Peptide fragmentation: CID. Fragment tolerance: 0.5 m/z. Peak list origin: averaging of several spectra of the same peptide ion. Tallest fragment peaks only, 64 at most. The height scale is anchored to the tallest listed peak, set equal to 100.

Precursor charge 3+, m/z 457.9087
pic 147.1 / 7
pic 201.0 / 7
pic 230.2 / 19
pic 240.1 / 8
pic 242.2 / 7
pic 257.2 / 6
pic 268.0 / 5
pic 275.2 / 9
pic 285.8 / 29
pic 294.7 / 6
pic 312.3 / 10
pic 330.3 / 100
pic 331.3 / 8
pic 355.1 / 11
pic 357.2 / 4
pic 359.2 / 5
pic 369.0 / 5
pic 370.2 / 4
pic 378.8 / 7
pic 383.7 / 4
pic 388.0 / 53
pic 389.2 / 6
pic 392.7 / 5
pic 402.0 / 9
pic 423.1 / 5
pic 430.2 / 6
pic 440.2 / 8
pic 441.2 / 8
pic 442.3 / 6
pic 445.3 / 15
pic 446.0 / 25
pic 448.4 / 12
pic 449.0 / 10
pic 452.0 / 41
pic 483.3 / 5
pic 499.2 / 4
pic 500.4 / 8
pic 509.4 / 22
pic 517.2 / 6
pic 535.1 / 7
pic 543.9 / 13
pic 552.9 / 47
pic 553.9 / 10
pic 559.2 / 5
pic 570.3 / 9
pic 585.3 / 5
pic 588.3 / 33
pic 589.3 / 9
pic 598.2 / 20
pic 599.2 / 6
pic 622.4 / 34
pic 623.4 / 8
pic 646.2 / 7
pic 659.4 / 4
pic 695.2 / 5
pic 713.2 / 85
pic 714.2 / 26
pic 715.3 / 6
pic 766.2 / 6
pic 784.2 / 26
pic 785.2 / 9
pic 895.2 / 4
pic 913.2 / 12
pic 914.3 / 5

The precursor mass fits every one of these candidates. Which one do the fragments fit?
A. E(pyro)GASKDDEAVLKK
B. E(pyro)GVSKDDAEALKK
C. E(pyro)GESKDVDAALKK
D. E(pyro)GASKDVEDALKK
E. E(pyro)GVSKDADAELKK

B - E(pyro)GVSKDDAEALKK.

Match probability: 0.99
Interpreted peaks:
m/z 147.1: y1
m/z 275.2: y2
m/z 230.2: y4²⁺
m/z 588.3: y5
m/z 294.7: y5²⁺
m/z 659.4: y6
m/z 330.3: y6²⁺
m/z 388.0: y7²⁺
m/z 445.3: y8²⁺
m/z 509.4: y9²⁺
m/z 552.9: y10²⁺
m/z 402.0: y11³⁺
m/z 268.0: b3
m/z 355.1: b4
m/z 483.3: b5
m/z 598.2: b6
m/z 713.2: b7
m/z 357.2: b7²⁺
m/z 784.2: b8
m/z 392.7: b8²⁺
m/z 913.2: b9
m/z 257.2: y2-H2O
m/z 570.3: y5-H2O
m/z 500.4: y9-H2O²⁺
m/z 543.9: y10-H2O²⁺
m/z 695.2: b7-H2O
m/z 240.1: a3
m/z 452.0: p-H2O³⁺
m/z 589.3: y5+i
m/z 599.2: b6+i
m/z 714.2: b7+i
m/z 785.2: b8+i
m/z 914.3: b9+i